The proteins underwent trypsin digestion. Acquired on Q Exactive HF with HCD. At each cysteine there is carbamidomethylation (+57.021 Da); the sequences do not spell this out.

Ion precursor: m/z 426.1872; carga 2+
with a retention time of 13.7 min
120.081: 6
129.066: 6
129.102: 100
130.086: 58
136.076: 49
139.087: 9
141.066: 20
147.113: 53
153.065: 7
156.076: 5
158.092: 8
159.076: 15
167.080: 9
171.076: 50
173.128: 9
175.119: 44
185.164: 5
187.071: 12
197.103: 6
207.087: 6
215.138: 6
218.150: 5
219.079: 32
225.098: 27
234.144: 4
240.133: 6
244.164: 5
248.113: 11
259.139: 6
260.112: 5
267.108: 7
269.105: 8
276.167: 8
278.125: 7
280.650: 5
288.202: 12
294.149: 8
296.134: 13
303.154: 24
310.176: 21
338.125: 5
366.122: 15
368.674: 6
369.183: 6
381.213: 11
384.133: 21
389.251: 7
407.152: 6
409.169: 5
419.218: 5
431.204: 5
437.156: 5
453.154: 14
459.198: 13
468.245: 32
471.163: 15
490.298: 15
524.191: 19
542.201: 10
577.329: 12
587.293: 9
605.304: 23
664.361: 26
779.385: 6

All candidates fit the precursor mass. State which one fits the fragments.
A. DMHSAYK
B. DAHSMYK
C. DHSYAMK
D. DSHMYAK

Select A (DMHSAYK).

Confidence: firm
Peaks accounted for:
- 147.113: y1
- 310.176: y2
- 381.213: y3
- 468.245: y4
- 605.304: y5
- 303.154: y5 2+
- 368.674: y6 2+
- 384.133: b3
- 471.163: b4
- 542.201: b5
- 129.102: y1-H2O
- 130.086: y1-NH3
- 587.293: y5-H2O
- 294.149: y5-H2O 2+
- 366.122: b3-H2O
- 453.154: b4-H2O
- 524.191: b5-H2O
- 219.079: a2
- 141.066: int(SA-H2O)
- 159.076: int(SA)
- 197.103: int(HS-CO)
- 207.087: int(HS-H2O)
- 225.098: int(HS)
- 269.105: int(MH)
- 278.125: int(HSA-H2O)
- 296.134: int(HSA)
- 459.198: int(HSAY)
- 136.076: imm. Y